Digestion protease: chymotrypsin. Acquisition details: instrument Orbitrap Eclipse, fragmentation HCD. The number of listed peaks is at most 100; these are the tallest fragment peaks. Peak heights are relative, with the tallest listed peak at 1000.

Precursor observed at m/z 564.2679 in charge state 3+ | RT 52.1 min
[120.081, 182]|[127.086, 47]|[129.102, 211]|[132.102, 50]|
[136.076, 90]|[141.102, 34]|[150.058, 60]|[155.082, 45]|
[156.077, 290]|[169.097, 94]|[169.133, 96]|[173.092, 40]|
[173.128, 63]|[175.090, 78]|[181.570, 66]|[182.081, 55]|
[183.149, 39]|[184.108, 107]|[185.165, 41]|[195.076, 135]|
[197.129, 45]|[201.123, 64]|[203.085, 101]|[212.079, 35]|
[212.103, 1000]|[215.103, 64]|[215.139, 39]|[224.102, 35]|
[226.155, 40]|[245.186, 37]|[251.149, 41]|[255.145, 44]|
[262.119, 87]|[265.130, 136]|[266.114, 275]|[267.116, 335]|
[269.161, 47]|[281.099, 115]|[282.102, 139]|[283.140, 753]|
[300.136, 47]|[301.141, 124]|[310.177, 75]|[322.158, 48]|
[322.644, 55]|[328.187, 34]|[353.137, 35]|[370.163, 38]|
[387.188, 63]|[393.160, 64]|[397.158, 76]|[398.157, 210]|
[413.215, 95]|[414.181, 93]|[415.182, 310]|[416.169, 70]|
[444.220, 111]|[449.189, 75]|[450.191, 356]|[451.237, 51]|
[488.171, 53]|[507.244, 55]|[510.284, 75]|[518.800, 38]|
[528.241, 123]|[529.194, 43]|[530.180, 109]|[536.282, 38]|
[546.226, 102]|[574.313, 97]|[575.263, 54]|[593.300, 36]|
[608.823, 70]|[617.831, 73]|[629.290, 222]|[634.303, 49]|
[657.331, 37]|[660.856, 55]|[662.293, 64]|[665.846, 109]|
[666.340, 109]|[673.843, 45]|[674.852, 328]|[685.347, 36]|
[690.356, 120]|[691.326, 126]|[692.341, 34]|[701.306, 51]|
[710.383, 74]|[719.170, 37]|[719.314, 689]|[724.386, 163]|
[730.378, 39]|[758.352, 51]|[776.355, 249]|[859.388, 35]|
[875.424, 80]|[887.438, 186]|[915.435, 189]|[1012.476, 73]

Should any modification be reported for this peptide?
No modifications to list.

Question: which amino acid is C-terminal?
H = histidine.

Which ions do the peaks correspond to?
156.077 (y(1) +H); 269.161 (y(2) +I); 413.215 (y(4) +SG); 528.241 (y(5) +D); 629.290 (y(6) +T); 776.355 (y(7) +F); 875.424 (y(8) +V); 444.220 (b(4)); 575.263 (b(5) +M); 662.293 (b(6) +S); 719.314 (b(7) +G); 915.435 (b(9) +PV); 251.149 (y(2)-H2O); 758.352 (y(7)-H2O); 322.644 (b(6)-H2O++); 701.306 (b(7)-H2O); 887.438 (a(9)); 120.081 (imm(F))

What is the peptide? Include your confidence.
RTGEMSGPVFTDSGIH
P(correct): 99%

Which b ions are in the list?
b4, b5, b6, b7 and b9.

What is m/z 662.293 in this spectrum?
m/z 662.293 is assigned as b(6), that is, the first 6 residues (RTGEMS), charge 1+.